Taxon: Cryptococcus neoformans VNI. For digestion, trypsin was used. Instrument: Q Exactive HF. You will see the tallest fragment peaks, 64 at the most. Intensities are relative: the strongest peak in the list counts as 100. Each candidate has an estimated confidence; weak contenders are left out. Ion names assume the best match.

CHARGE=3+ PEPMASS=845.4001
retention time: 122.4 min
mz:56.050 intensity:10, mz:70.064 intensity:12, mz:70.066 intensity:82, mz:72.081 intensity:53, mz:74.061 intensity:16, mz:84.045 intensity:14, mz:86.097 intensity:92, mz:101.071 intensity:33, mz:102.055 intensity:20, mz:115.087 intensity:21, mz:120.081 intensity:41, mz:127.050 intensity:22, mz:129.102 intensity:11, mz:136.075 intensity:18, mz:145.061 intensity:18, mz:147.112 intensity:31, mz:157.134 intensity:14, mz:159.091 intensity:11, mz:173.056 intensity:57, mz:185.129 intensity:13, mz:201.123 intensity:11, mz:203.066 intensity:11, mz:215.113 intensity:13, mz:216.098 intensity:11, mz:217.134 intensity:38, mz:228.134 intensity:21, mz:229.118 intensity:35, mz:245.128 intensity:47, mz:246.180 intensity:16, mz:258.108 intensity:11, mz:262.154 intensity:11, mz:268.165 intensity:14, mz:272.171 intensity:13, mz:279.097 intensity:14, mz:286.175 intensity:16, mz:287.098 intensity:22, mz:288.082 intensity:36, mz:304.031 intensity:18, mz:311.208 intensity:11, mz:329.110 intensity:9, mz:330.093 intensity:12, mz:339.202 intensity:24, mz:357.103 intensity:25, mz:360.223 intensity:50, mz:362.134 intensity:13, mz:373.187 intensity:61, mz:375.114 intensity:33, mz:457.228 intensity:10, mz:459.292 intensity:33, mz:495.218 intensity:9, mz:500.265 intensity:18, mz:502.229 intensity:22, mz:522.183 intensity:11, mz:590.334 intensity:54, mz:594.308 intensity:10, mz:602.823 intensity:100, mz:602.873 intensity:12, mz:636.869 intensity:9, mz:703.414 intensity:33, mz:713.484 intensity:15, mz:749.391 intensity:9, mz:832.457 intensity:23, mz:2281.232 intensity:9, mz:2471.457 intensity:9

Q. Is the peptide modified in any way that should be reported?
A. Negative.

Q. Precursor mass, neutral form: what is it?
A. The neutral mass is 2533.178 Da, from (m/z − 1.00728) × 3.

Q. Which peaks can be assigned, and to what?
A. [(70.066, "imm(P)"), (72.081, "imm(V)"), (74.061, "y1(2+)"), (84.045, "imm(E-H2O)"), (86.097, "imm(L/I)"), (101.071, "imm(Q)"), (102.055, "imm(E)"), (120.081, "imm(F)"), (129.102, "y1-H2O"), (145.061, "a2"), (147.112, "y1"), (173.056, "b2"), (201.123, "int. DL-CO"), (203.066, "int. DS"), (216.098, "int. TN"), (217.134, "int. PF-CO"), (229.118, "int. DL"), (245.128, "int. PF"), (246.180, "y2"), (258.108, "int. QE"), (288.082, "b3"), (357.103, "b4-H2O"), (360.223, "y3"), (373.187, "int. PFQ"), (375.114, "b4"), (459.292, "y4"), (495.218, "int. HDLE"), (502.229, "int. EPFQ"), (522.183, "b5"), (590.334, "y5"), (594.308, "y10-NH3(2+)"), (602.823, "y10(2+)"), (703.414, "y6"), (832.457, "y7")]

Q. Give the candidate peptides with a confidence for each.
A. GDDSFTNVHDLEPFQELMVNVK, 0.99

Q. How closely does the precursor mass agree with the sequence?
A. Referenced to the computed m/z of 845.4004, the error is -0.4 ppm.

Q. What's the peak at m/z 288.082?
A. The peak at m/z 288.082 comes from b3, that is, the first 3 residues (GDD), charge 1+.